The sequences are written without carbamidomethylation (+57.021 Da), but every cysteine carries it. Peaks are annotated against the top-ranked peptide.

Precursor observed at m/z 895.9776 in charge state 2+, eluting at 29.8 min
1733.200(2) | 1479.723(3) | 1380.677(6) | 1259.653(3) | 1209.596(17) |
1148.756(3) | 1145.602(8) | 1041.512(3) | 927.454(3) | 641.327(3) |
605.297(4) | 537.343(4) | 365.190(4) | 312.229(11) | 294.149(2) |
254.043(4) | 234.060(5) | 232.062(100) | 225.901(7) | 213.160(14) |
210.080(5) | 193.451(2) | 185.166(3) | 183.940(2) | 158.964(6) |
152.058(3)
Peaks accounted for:
  294.149 y2 +M[Oxidation]K
  365.190 y3 +A
  641.327 y5 +YI
  927.454 y8 +TNA
  1041.512 y9 +N
  1209.596 y11 +PA
  605.297 y11^2+
  1380.677 y13 +GN
  1479.723 y14 +V
  213.160 b2 +VL
  312.229 b3 +V
  1145.602 y11-CH4SO
  185.166 a2
Top hit: VLVVGNPANTNAYIAM[Oxidation]K
ID confidence: almost certain, 99%
Modified residues: oxidation on M16 | Formula: C79H131N21O24S | Cleavages seen: 9 of 16 | Measured neutral mass: 1789.941 Da | Order not fixed by the main ion series: V1-L2, G5-N6, P7-A8, T10-A12, Y13-I14, M16-K17

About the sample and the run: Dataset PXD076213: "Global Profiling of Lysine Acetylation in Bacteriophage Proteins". Proteins were subjected to digestion with trypsin. Spectra were recorded on Q Exactive HF using HCD fragmentation.